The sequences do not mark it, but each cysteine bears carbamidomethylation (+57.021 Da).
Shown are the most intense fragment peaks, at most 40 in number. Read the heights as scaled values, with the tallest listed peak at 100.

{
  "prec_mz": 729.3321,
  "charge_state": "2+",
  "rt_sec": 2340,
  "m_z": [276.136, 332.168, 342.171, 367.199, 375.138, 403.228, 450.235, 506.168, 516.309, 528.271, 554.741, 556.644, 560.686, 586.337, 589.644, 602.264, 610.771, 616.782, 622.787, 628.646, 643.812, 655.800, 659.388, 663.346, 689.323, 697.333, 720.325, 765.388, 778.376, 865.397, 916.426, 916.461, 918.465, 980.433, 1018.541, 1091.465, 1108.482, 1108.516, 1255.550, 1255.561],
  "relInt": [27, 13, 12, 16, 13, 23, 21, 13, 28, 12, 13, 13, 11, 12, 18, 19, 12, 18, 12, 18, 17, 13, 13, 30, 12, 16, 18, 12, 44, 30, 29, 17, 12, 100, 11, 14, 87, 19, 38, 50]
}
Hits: {"TTFQDSDM(+15.99)LEVR": "almost certain, 99%"}
Error: -0.5 ppm
Neutral mass: 1456.650 Da
Interpreted peaks:
  980.433 y8
  1108.482 y9
  1255.561 y10
  778.376 y6
  865.397 y7
  663.346 y5
  516.309 y4
  403.228 y3
  720.325 parent-H2O²⁺
  697.333 parent-CH4SO²⁺
  1091.465 y9-NH3
  554.741 y9²⁺

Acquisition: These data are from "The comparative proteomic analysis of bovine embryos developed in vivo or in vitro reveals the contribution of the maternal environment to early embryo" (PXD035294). Material from Bos taurus was analysed. Protease for the digest: trypsin. For these measurements the instrument was timsTOF.